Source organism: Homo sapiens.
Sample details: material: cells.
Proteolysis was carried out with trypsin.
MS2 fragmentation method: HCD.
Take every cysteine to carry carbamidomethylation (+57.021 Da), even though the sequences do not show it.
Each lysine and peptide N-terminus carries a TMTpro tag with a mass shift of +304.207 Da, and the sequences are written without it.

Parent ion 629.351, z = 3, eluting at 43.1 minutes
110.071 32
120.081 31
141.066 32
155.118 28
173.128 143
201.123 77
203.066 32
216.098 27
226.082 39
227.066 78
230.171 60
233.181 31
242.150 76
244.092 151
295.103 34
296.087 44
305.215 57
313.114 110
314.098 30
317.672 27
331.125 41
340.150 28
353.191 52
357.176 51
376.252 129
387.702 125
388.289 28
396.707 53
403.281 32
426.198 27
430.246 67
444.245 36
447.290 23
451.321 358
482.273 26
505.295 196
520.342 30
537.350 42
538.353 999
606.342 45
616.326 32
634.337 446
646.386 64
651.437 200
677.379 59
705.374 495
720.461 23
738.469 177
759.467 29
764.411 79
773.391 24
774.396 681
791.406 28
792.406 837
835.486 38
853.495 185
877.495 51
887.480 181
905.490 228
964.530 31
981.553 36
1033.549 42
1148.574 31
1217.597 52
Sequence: AEEASLQDSLSK (very strong)
Modifications: only the fixed ones
Molecular formula: C68[13C]14H138N16[15N]4O29
Measured neutral mass: 1885.031 Da
Residues the ladder does not order: none
Peak labels:
110.071 32 none
120.081 31 none
141.066 32 none
155.118 28 none
173.128 143 int. SL-CO
201.123 77 int. SL
203.066 32 int. DS
216.098 27 int. QD-CO
226.082 39 none
227.066 78 none
230.171 60 none
233.181 31 none
242.150 76 int. LQ
244.092 151 int. QD
295.103 34 none
296.087 44 none
305.215 57 cleaved tag
313.114 110 int. QDS-H2O
314.098 30 none
317.672 27 none
331.125 41 int. QDS
340.150 28 none
353.191 52 none
357.176 51 int. LQD
376.252 129 b1
387.702 125 none
388.289 28 none
396.707 53 none
403.281 32 none
426.198 27 none
430.246 67 none
444.245 36 none
447.290 23 none
451.321 358 y1
482.273 26 y6-H2O 2+
505.295 196 b2
520.342 30 y2-H2O
537.350 42 none
538.353 999 y2
606.342 45 a3
616.326 32 b3-H2O
634.337 446 b3
646.386 64 none
651.437 200 y3
677.379 59 a4
705.374 495 b4
720.461 23 y4-H2O
738.469 177 y4
759.467 29 none
764.411 79 a5
773.391 24 none
774.396 681 b5-H2O
791.406 28 none
792.406 837 b5
835.486 38 y5-H2O
853.495 185 y5
877.495 51 a6
887.480 181 b6-H2O
905.490 228 b6
964.530 31 y6-NH3
981.553 36 y6
1033.549 42 b7
1148.574 31 b8
1217.597 52 b9-H2O